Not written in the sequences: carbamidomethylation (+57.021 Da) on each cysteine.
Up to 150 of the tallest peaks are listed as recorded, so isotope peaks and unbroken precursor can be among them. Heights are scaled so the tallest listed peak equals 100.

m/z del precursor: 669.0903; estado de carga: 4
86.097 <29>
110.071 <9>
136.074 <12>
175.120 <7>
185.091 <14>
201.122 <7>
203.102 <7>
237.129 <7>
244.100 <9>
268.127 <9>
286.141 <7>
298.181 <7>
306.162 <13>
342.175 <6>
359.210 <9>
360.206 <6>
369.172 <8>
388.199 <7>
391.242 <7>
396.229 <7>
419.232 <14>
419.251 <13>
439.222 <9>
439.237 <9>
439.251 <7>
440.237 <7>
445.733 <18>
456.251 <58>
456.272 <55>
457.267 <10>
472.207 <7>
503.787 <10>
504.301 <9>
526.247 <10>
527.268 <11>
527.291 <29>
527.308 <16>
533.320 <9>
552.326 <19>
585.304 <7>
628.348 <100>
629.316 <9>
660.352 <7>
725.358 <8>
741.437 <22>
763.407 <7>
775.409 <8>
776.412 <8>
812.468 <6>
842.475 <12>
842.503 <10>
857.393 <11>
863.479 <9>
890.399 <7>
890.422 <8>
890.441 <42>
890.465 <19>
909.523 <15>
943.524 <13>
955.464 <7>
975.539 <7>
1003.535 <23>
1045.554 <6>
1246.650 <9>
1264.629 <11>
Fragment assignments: 175.120 -> y1; 359.210 -> y3; 456.251 -> y4; 527.291 -> y5; 628.348 -> y6; 741.437 -> y7; 842.475 -> y8; 943.524 -> y9; 1246.650 -> y12; 775.409 -> b7; 890.441 -> b8; 445.733 -> b8(2+); 1003.535 -> b9; 1264.629 -> b12; 342.175 -> y3-17; 439.237 -> y4-17; 306.162 -> y6-17(2+); 201.122 -> b4-18(2+); 857.393 -> b16-17(2+); 185.091 -> int(PS); 203.102 -> int(TT); 472.207 -> int(LQDD); 86.097 -> immonium L/I; 110.071 -> immonium H; 136.074 -> immonium Y; 776.412 -> b7+i
Sequence: PAHLLQDDISSSYTTTTTITAPPSR
Conf.: 0.99
Mods: none | Chemical formula: C115H185N31O42 | Calculated monoisotopic mass: 2672.3293 Da | Share of listed intensity explained: 55% | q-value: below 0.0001 | Organism: Homo sapiens

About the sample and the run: Species: Homo sapiens. Sample conditions: material: induced pluripotent stem cells; strain: 32R1-P32. Peptides were produced with trypsin as the protease. Measurements were performed with TripleTOF 5600 as the instrument.